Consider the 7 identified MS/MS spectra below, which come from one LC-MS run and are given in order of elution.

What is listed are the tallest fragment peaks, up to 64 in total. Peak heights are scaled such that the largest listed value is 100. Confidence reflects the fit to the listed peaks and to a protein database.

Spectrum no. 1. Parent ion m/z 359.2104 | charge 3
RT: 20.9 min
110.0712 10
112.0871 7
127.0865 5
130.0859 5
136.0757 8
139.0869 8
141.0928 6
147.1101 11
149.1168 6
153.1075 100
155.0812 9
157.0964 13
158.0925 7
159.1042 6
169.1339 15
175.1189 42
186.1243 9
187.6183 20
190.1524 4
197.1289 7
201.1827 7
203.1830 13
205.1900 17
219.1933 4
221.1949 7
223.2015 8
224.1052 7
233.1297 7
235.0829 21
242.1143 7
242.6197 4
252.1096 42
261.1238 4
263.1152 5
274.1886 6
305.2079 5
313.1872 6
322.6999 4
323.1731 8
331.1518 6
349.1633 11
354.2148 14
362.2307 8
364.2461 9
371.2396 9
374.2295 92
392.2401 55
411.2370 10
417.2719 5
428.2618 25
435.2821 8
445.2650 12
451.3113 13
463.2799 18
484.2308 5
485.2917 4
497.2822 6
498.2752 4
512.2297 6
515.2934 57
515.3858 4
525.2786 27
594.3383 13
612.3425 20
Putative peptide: (itraq8)-SAPSGPVR isolated at M+1
Estimated probability: 0.99
Modifications: an iTRAQ 8-plex tag on the N-terminus
Explained peaks:
110.0712 10 [none]
112.0871 7 [immonium R-NH3]
127.0865 5 [none]
130.0859 5 [none]
136.0757 8 [none]
139.0869 8 [none]
141.0928 6 [none]
147.1101 11 [none]
149.1168 6 [none]
153.1075 100 [none]
155.0812 9 [none]
157.0964 13 [none]
158.0925 7 [y1-NH3]
159.1042 6 [none]
169.1339 15 [none]
175.1189 42 [y1]
186.1243 9 [y3++]
187.6183 20 [none]
190.1524 4 [none]
197.1289 7 [none]
201.1827 7 [none]
203.1830 13 [none]
205.1900 17 [none]
219.1933 4 [none]
221.1949 7 [none]
223.2015 8 [none]
224.1052 7 [int. PSG-H2O]
233.1297 7 [none]
235.0829 21 [none]
242.1143 7 [int. PSG]
242.6197 4 [none]
252.1096 42 [none]
261.1238 4 [none]
263.1152 5 [none]
274.1886 6 [y2]
305.2079 5 [none]
313.1872 6 [none]
322.6999 4 [none]
323.1731 8 [none]
331.1518 6 [none]
349.1633 11 [none]
354.2148 14 [y3-NH3]
362.2307 8 [none]
364.2461 9 [a1]
371.2396 9 [y3]
374.2295 92 [none]
392.2401 55 [b1]
411.2370 10 [y4-NH3]
417.2719 5 [none]
428.2618 25 [y4]
435.2821 8 [a2]
445.2650 12 [b2-H2O]
451.3113 13 [none]
463.2799 18 [b2]
484.2308 5 [none]
485.2917 4 [none]
497.2822 6 [y5-H2O]
498.2752 4 [y5-NH3]
512.2297 6 [none]
515.2934 57 [y5]
515.3858 4 [none]
525.2786 27 [none]
594.3383 13 [y6-H2O]
612.3425 20 [y6]

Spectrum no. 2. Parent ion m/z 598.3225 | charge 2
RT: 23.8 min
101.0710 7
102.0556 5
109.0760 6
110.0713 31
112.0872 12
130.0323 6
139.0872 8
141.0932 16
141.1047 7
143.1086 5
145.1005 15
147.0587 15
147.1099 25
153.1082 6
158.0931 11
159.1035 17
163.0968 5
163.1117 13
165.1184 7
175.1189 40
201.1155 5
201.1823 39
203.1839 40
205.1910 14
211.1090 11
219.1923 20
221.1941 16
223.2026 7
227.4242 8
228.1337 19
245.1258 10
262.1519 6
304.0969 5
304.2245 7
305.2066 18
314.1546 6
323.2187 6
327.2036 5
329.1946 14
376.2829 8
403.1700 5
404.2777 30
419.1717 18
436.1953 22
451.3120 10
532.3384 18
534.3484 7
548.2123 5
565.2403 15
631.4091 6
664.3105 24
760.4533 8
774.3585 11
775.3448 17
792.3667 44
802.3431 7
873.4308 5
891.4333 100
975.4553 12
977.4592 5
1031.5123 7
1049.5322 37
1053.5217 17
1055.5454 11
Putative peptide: (itraq8)-VQVEC(pam)SR
Estimated probability: 0.90
Modifications: an iTRAQ 8-plex tag on the N-terminus and propionamide on C5
From protein: Collagen type XII alpha 1 chain (COL12A1, A0A452F8J7)
Protein positions: 424-430
Explained peaks:
101.0710 7 [immonium Q]
102.0556 5 [immonium E]
109.0760 6 [none]
110.0713 31 [none]
112.0872 12 [immonium R-NH3]
130.0323 6 [none]
139.0872 8 [none]
141.0932 16 [none]
141.1047 7 [none]
143.1086 5 [none]
145.1005 15 [none]
147.0587 15 [none]
147.1099 25 [none]
153.1082 6 [none]
158.0931 11 [y1-NH3]
159.1035 17 [none]
163.0968 5 [none]
163.1117 13 [none]
165.1184 7 [none]
175.1189 40 [y1]
201.1155 5 [none]
201.1823 39 [none]
203.1839 40 [none]
205.1910 14 [none]
211.1090 11 [none]
219.1923 20 [none]
221.1941 16 [none]
223.2026 7 [none]
227.4242 8 [none]
228.1337 19 [none]
245.1258 10 [y2-NH3]
262.1519 6 [y2]
304.0969 5 [none]
304.2245 7 [none]
305.2066 18 [none]
314.1546 6 [none]
323.2187 6 [none]
327.2036 5 [none]
329.1946 14 [none]
376.2829 8 [a1]
403.1700 5 [none]
404.2777 30 [b1]
419.1717 18 [y3-NH3]
436.1953 22 [y3]
451.3120 10 [none]
532.3384 18 [b2]
534.3484 7 [none]
548.2123 5 [y4-NH3]
565.2403 15 [y4]
631.4091 6 [b3]
664.3105 24 [y5]
760.4533 8 [b4]
774.3585 11 [y6-H2O]
775.3448 17 [y6-NH3]
792.3667 44 [y6]
802.3431 7 [none]
873.4308 5 [none]
891.4333 100 [none]
975.4553 12 [none]
977.4592 5 [none]
1031.5123 7 [none]
1049.5322 37 [none]
1053.5217 17 [none]
1055.5454 11 [none]

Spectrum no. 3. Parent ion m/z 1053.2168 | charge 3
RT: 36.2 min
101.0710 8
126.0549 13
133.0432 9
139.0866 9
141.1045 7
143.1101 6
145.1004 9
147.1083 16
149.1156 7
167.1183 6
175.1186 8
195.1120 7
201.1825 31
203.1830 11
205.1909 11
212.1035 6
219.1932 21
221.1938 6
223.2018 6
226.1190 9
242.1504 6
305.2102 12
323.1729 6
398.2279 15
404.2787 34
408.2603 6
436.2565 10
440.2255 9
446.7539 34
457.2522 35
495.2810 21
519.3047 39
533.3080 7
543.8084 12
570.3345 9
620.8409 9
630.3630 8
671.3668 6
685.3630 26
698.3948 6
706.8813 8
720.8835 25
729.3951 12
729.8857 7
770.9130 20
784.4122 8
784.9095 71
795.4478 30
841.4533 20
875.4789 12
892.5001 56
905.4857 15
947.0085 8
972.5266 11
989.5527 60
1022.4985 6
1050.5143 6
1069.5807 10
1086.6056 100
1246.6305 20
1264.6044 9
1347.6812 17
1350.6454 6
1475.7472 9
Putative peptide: (itraq8)-VDC(cam)K(itraq8)EEAQIQTC(cam)PPPPQIPNAR isolated at M+1
Estimated probability: 0.99
Modifications: an iTRAQ 8-plex tag on the N-terminus, carbamidomethylation on C3, an iTRAQ 8-plex tag on K4 and carbamidomethylation on C12
From protein: Complement factor H (CFH, A0A452FF76)
Protein positions: 800-821
Explained peaks:
101.0710 8 [immonium Q]
126.0549 13 [none]
133.0432 9 [immonium C(cam)]
139.0866 9 [none]
141.1045 7 [none]
143.1101 6 [none]
145.1004 9 [none]
147.1083 16 [none]
149.1156 7 [none]
167.1183 6 [int. PP-CO]
175.1186 8 [y1]
195.1120 7 [int. PP]
201.1825 31 [none]
203.1830 11 [none]
205.1909 11 [none]
212.1035 6 [int. PN]
219.1932 21 [none]
221.1938 6 [none]
223.2018 6 [none]
226.1190 9 [int. PQ]
242.1504 6 [int. QI]
305.2102 12 [whole tag]
323.1729 6 [int. PPQ]
398.2279 15 [y7++]
404.2787 34 [b1]
408.2603 6 [none]
436.2565 10 [int. PPQI]
440.2255 9 [y4-NH3]
446.7539 34 [y8++]
457.2522 35 [y4]
495.2810 21 [y9++]
519.3047 39 [b2]
533.3080 7 [int. PPPQI]
543.8084 12 [y10++]
570.3345 9 [y5]
620.8409 9 [b5++]
630.3630 8 [int. PPPPQI]
671.3668 6 [none]
685.3630 26 [b6++]
698.3948 6 [y6]
706.8813 8 [none]
720.8835 25 [b7++]
729.3951 12 [none]
729.8857 7 [none]
770.9130 20 [none]
784.4122 8 [none]
784.9095 71 [b8++]
795.4478 30 [y7]
841.4533 20 [b9++]
875.4789 12 [y8-NH3]
892.5001 56 [y8]
905.4857 15 [b10++]
947.0085 8 [b11-H2O++]
972.5266 11 [y9-NH3]
989.5527 60 [y9]
1022.4985 6 [none]
1050.5143 6 [none]
1069.5807 10 [y10-NH3]
1086.6056 100 [y10]
1246.6305 20 [y11]
1264.6044 9 [none]
1347.6812 17 [y12]
1350.6454 6 [none]
1475.7472 9 [y13]

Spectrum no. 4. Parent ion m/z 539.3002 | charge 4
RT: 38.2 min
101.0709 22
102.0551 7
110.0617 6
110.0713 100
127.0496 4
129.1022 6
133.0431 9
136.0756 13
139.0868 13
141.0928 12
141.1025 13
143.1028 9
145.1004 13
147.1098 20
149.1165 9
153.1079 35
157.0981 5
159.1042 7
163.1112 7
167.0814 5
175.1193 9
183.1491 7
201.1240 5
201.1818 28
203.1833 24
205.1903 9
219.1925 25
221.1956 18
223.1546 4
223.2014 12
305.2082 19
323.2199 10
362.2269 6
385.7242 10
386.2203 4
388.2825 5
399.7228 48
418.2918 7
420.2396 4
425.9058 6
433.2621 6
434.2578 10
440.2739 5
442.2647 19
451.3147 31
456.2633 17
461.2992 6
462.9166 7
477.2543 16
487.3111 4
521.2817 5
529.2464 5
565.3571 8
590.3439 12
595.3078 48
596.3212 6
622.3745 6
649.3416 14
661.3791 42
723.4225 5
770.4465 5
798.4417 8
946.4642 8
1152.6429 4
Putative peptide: (itraq8)-GDIAHIYDIQTGNK(itraq8) isolated at M+1
Estimated probability: 0.99
Modifications: an iTRAQ 8-plex tag on the N-terminus and an iTRAQ 8-plex tag on K14
Explained peaks:
101.0709 22 [immonium Q]
102.0551 7 [none]
110.0617 6 [none]
110.0713 100 [immonium H]
127.0496 4 [none]
129.1022 6 [none]
133.0431 9 [none]
136.0756 13 [immonium Y]
139.0868 13 [none]
141.0928 12 [none]
141.1025 13 [none]
143.1028 9 [none]
145.1004 13 [none]
147.1098 20 [none]
149.1165 9 [none]
153.1079 35 [none]
157.0981 5 [none]
159.1042 7 [none]
163.1112 7 [none]
167.0814 5 [none]
175.1193 9 [none]
183.1491 7 [none]
201.1240 5 [none]
201.1818 28 [none]
203.1833 24 [none]
205.1903 9 [none]
219.1925 25 [none]
221.1956 18 [none]
223.1546 4 [none]
223.2014 12 [none]
305.2082 19 [whole tag]
323.2199 10 [none]
362.2269 6 [b1]
385.7242 10 [none]
386.2203 4 [none]
388.2825 5 [none]
399.7228 48 [b5++]
418.2918 7 [none]
420.2396 4 [none]
425.9058 6 [none]
433.2621 6 [none]
434.2578 10 [none]
440.2739 5 [none]
442.2647 19 [none]
451.3147 31 [y1]
456.2633 17 [b6++]
461.2992 6 [none]
462.9166 7 [none]
477.2543 16 [b2]
487.3111 4 [none]
521.2817 5 [none]
529.2464 5 [none]
565.3571 8 [y2]
590.3439 12 [b3]
595.3078 48 [b8++]
596.3212 6 [none]
622.3745 6 [y3]
649.3416 14 [none]
661.3791 42 [b4]
723.4225 5 [y4]
770.4465 5 [a5]
798.4417 8 [b5]
946.4642 8 [none]
1152.6429 4 [none]

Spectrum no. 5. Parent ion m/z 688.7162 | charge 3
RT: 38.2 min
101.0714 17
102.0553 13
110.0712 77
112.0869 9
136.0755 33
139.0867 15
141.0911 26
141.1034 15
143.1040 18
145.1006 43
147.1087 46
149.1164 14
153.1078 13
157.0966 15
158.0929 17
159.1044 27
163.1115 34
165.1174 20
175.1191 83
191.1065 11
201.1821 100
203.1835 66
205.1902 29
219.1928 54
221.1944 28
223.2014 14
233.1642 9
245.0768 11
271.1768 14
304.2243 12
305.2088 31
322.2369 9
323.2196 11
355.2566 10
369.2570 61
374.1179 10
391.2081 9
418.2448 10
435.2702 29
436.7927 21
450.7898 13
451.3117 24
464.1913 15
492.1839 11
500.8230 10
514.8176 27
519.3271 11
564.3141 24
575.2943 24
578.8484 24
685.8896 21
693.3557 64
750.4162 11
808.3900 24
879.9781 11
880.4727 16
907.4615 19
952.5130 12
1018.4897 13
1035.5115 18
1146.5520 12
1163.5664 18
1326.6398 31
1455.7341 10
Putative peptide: (itraq8)-K(itraq8)YQQVDEEFLR isolated at M+1
Estimated probability: 0.99
Modifications: an iTRAQ 8-plex tag on the N-terminus and an iTRAQ 8-plex tag on K1
From protein: Platelet-derived growth factor receptor beta (PDGFRB, A0A8C2NBM8)
Protein positions: 1016-1026
Explained peaks:
101.0714 17 [immonium Q]
102.0553 13 [immonium E]
110.0712 77 [none]
112.0869 9 [immonium R-NH3]
136.0755 33 [immonium Y]
139.0867 15 [none]
141.0911 26 [none]
141.1034 15 [none]
143.1040 18 [none]
145.1006 43 [none]
147.1087 46 [none]
149.1164 14 [none]
153.1078 13 [none]
157.0966 15 [none]
158.0929 17 [y1-NH3]
159.1044 27 [none]
163.1115 34 [none]
165.1174 20 [none]
175.1191 83 [y1]
191.1065 11 [none]
201.1821 100 [none]
203.1835 66 [none]
205.1902 29 [none]
219.1928 54 [none]
221.1944 28 [none]
223.2014 14 [none]
233.1642 9 [none]
245.0768 11 [none]
271.1768 14 [y2-NH3]
304.2243 12 [none]
305.2088 31 [none]
322.2369 9 [none]
323.2196 11 [none]
355.2566 10 [none]
369.2570 61 [b1++]
374.1179 10 [int. DEE]
391.2081 9 [none]
418.2448 10 [y3-NH3]
435.2702 29 [y3]
436.7927 21 [none]
450.7898 13 [b2++]
451.3117 24 [none]
464.1913 15 [none]
492.1839 11 [none]
500.8230 10 [none]
514.8176 27 [b3++]
519.3271 11 [none]
564.3141 24 [y4]
575.2943 24 [none]
578.8484 24 [b4++]
685.8896 21 [b6++]
693.3557 64 [y5]
750.4162 11 [b7++]
808.3900 24 [y6]
879.9781 11 [none]
880.4727 16 [none]
907.4615 19 [y7]
952.5130 12 [none]
1018.4897 13 [y8-NH3]
1035.5115 18 [y8]
1146.5520 12 [y9-NH3]
1163.5664 18 [y9]
1326.6398 31 [y10]
1455.7341 10 [none]

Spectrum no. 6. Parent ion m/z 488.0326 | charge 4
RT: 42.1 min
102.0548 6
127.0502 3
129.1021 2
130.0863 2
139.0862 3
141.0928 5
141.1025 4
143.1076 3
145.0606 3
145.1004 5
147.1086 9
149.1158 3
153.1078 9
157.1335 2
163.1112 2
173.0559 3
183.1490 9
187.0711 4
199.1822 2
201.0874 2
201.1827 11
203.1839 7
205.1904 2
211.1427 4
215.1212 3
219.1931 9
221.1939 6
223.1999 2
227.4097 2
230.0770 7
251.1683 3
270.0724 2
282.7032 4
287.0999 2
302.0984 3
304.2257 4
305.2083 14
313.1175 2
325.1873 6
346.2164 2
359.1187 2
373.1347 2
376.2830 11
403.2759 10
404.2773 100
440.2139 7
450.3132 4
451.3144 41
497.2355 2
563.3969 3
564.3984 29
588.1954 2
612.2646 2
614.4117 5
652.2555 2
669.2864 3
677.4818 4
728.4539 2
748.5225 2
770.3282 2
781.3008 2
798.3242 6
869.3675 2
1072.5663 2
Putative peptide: (itraq8)-VPINDGN(deam)GEAILK(itraq8)
Estimated probability: 0.90
Modifications: an iTRAQ 8-plex tag on the N-terminus, deamidation on N7 and an iTRAQ 8-plex tag on K13
Explained peaks:
102.0548 6 [immonium E]
127.0502 3 [none]
129.1021 2 [none]
130.0863 2 [none]
139.0862 3 [none]
141.0928 5 [none]
141.1025 4 [none]
143.1076 3 [none]
145.0606 3 [int. DG-CO]
145.1004 5 [none]
147.1086 9 [none]
149.1158 3 [none]
153.1078 9 [none]
157.1335 2 [none]
163.1112 2 [none]
173.0559 3 [int. DG]
183.1490 9 [int. PI-CO]
187.0711 4 [int. GE]
199.1822 2 [none]
201.0874 2 [int. EA]
201.1827 11 [none]
203.1839 7 [none]
205.1904 2 [none]
211.1427 4 [int. PI]
215.1212 3 [none]
219.1931 9 [none]
221.1939 6 [none]
223.1999 2 [none]
227.4097 2 [none]
230.0770 7 [int. ND]
251.1683 3 [none]
270.0724 2 [none]
282.7032 4 [y2++]
287.0999 2 [none]
302.0984 3 [int. N(deam)GE]
304.2257 4 [none]
305.2083 14 [whole tag]
313.1175 2 [none]
325.1873 6 [int. PIN]
346.2164 2 [none]
359.1187 2 [int. GN(deam)GE]
373.1347 2 [int. N(deam)GEA]
376.2830 11 [a1]
403.2759 10 [none]
404.2773 100 [b1]
440.2139 7 [int. PIND]
450.3132 4 [none]
451.3144 41 [y1]
497.2355 2 [int. PINDG]
563.3969 3 [none]
564.3984 29 [y2]
588.1954 2 [none]
612.2646 2 [none]
614.4117 5 [b3]
652.2555 2 [none]
669.2864 3 [none]
677.4818 4 [y3]
728.4539 2 [b4]
748.5225 2 [y4]
770.3282 2 [none]
781.3008 2 [none]
798.3242 6 [none]
869.3675 2 [none]
1072.5663 2 [b8]

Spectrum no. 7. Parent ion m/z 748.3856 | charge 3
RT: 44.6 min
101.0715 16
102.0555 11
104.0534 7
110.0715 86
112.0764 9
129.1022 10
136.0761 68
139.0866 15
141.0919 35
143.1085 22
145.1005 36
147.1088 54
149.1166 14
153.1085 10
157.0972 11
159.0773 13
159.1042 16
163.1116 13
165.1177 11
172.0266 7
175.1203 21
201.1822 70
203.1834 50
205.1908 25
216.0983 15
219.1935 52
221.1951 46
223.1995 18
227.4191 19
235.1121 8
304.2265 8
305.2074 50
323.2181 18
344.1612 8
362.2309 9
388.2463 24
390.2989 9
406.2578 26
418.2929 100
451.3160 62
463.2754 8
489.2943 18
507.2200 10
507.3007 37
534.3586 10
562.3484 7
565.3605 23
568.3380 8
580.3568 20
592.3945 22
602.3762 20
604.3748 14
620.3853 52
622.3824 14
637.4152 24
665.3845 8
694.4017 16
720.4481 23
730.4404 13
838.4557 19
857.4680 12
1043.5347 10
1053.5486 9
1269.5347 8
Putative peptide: (itraq8)-IFGTDSQFN(deam)AYNEK(itraq8)
Estimated probability: 0.85
Other possibilities: (itraq8)-IFGTDSQFNAYNEK(itraq8) isolated at M+1, 0.05
A deamidated peptide is hard to tell from a heavier isotope of the unmodified one.
Modifications: an iTRAQ 8-plex tag on the N-terminus, deamidation on N9 and an iTRAQ 8-plex tag on K14
Explained peaks, assuming the first:
101.0715 16 [immonium Q]
102.0555 11 [immonium E]
104.0534 7 [none]
110.0715 86 [none]
112.0764 9 [none]
129.1022 10 [none]
136.0761 68 [immonium Y]
139.0866 15 [none]
141.0919 35 [none]
143.1085 22 [none]
145.1005 36 [none]
147.1088 54 [none]
149.1166 14 [none]
153.1085 10 [none]
157.0972 11 [none]
159.0773 13 [none]
159.1042 16 [none]
163.1116 13 [none]
165.1177 11 [none]
172.0266 7 [none]
175.1203 21 [none]
201.1822 70 [none]
203.1834 50 [none]
205.1908 25 [none]
216.0983 15 [none]
219.1935 52 [none]
221.1951 46 [none]
223.1995 18 [none]
227.4191 19 [none]
235.1121 8 [none]
304.2265 8 [none]
305.2074 50 [none]
323.2181 18 [none]
344.1612 8 [none]
362.2309 9 [none]
388.2463 24 [none]
390.2989 9 [a1]
406.2578 26 [none]
418.2929 100 [b1]
451.3160 62 [y1]
463.2754 8 [none]
489.2943 18 [none]
507.2200 10 [none]
507.3007 37 [none]
534.3586 10 [none]
562.3484 7 [y2-H2O]
565.3605 23 [b2]
568.3380 8 [none]
580.3568 20 [y2]
592.3945 22 [none]
602.3762 20 [none]
604.3748 14 [b3-H2O]
620.3853 52 [none]
622.3824 14 [b3]
637.4152 24 [none]
665.3845 8 [none]
694.4017 16 [y3]
720.4481 23 [none]
730.4404 13 [none]
838.4557 19 [b5]
857.4680 12 [y4]
1043.5347 10 [y6]
1053.5486 9 [b7]
1269.5347 8 [none]

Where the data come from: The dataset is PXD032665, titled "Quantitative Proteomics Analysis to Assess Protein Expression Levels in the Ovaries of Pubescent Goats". Sampled organism(s): Capra hircus. Recorded for this sample: strain: Anhui white goat; material: ovary; itraq mix: prepubertal and pubertal ovaries. Digestion protease: trypsin. Instrument used: Q Exactive HF.